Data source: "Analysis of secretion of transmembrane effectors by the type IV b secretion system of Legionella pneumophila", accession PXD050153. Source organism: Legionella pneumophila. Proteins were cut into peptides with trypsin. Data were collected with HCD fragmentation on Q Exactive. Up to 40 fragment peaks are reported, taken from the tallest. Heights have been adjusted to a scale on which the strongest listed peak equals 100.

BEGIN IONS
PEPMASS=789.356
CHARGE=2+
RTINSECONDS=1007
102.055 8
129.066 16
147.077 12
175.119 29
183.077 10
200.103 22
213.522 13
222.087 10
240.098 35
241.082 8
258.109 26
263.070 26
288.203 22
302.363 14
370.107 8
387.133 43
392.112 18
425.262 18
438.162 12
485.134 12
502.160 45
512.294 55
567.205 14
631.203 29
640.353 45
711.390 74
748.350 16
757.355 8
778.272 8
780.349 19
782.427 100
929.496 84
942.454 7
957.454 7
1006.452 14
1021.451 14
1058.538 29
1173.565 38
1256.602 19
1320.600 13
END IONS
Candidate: EQM[Oxidation]DEFAAQSHLR
Posterior probability: 99%
Other possibilities: nothing close
Calculated monoisotopic mass: 1576.6940 Da | Share of listed intensity explained: 82% | Cleavages seen: 11 of 12
Peak assignments: a_1 (102.055); y_1 (175.119); AQ internal (200.103); b_2-H2O (240.098); b_2-NH3 (241.082); b_2 (258.109); M[Oxidation]D internal (263.070); y_2 (288.203); b_3-H2O (387.133); M[Oxidation]DE internal (392.112); y_3 (425.262); b_4-H2O (502.160); y_4 (512.294); b_5-H2O (631.203); y_5 (640.353); y_6 (711.390); parent-CH4SO++ (757.355); b_6-H2O (778.272); parent-H2O++ (780.349); y_7 (782.427); y_8 (929.496); y_9 (1058.538); y_10 (1173.565); y_11-CH4SO (1256.602); y_11 (1320.600)